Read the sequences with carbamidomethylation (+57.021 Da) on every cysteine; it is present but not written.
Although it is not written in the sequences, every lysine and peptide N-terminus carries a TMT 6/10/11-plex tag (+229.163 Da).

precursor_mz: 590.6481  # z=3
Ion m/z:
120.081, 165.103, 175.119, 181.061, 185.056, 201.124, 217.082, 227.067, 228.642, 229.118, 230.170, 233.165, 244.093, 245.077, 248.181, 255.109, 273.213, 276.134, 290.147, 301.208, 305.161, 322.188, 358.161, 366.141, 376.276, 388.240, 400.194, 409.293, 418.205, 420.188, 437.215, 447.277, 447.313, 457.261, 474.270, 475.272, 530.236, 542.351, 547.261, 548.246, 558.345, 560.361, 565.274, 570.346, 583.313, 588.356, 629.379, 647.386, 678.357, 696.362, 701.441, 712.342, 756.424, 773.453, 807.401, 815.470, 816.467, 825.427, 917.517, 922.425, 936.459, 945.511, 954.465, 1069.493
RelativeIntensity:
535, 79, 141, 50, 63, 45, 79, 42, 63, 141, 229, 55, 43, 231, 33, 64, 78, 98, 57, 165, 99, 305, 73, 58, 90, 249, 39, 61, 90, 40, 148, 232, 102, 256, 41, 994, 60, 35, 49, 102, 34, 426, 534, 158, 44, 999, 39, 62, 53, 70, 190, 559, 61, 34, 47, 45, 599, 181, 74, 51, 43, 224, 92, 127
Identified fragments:
| m/z | ion |
|---|---|
| 120.08 | immonium F |
| 201.12 | internal SI |
| 217.08 | internal DE-CO |
| 227.07 | internal DE-H2O |
| 229.12 | internal ID |
| 230.17 | intact tag |
| 244.09 | internal QD |
| 245.08 | internal DE |
| 273.21 | a1 |
| 276.13 | internal FQ |
| 301.21 | b1 |
| 305.16 | y2-NH3 |
| 322.19 | y2 |
| 358.16 | internal IDE |
| 388.24 | b2 |
| 400.19 | internal QDR |
| 420.19 | y3-NH3 |
| 437.22 | y3 |
| 447.28 | a3 |
| 457.26 | b3-H2O |
| 475.27 | b3 |
| 547.26 | y4-H2O |
| 548.25 | y4-NH3 |
| 560.36 | a4 |
| 565.27 | y4 |
| 570.35 | b4-H2O |
| 588.36 | b4 |
| 701.44 | b5 |
| 712.34 | y5 |
| 816.47 | b6 |
| 825.43 | y6 |
| 917.52 | a7 |
| 936.46 | y7-H2O |
| 945.51 | b7 |
| 954.47 | y7 |
| 1069.49 | y8 |
Top candidate: ASSIIDELFQDRF
Confidence: 99%
Also possible: none
Modifications: only the fixed ones; Molecular formula: C77[13C]4H125N18[15N]O25; Error: +1.5 ppm; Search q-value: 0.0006; Taxon: Homo sapiens; Precursor neutral mass: 1768.922 Da; Peptide ends: one end was not made by the enzyme; Residues the ladder does not order: R12-F13

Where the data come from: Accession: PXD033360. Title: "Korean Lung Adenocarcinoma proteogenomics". Sample: Homo sapiens. Sample details: material: lung tissue; clinical group: never-smoker lung adenocarcinoma without EGFR or ALK alteration; extract: tryptic peptides, high-pH reversed-phase fraction, global proteome; fraction: 1. Proteolysis: trypsin. Precursors were fragmented using HCD; instrument: Q Exactive.